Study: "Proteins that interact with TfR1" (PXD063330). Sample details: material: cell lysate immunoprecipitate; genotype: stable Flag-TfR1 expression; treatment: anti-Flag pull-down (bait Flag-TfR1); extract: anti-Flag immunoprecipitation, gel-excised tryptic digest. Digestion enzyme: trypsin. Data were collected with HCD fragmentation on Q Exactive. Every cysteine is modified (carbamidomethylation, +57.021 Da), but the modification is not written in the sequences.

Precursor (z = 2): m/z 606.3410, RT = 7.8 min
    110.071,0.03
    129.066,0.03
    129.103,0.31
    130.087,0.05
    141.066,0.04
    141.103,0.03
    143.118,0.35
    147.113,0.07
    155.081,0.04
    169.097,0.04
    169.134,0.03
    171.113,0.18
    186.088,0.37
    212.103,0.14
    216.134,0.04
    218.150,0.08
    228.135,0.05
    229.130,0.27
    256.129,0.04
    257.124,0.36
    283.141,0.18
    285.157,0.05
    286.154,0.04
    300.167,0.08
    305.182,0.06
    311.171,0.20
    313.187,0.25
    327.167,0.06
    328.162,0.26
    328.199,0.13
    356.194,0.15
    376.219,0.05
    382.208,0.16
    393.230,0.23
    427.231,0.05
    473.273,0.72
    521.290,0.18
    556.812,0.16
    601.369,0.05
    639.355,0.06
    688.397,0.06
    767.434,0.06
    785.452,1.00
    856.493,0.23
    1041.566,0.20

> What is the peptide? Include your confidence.
VAGGAAPSKPASAK (prob. 0.99)

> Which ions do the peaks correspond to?
m/z 147.113: y1
m/z 218.150: y2
m/z 305.182: y3
m/z 376.219: y4
m/z 473.273: y5
m/z 601.369: y6
m/z 688.397: y7
m/z 785.452: y8
m/z 393.230: y8 2+
m/z 856.493: y9
m/z 1041.566: y12
m/z 521.290: y12 2+
m/z 556.812: y13 2+
m/z 171.113: b2
m/z 228.135: b3
m/z 285.157: b4
m/z 356.194: b5
m/z 427.231: b6
m/z 129.103: y1-H2O
m/z 130.087: y1-NH3
m/z 767.434: y8-H2O
m/z 143.118: a2
m/z 328.199: a5
m/z 129.066: internal AG
m/z 141.103: internal AP-CO
m/z 169.097: internal AP
m/z 186.088: internal AGG
m/z 216.134: internal SK
m/z 256.129: internal APS
m/z 257.124: internal AGGA
m/z 313.187: internal PSK
m/z 327.167: internal AAPS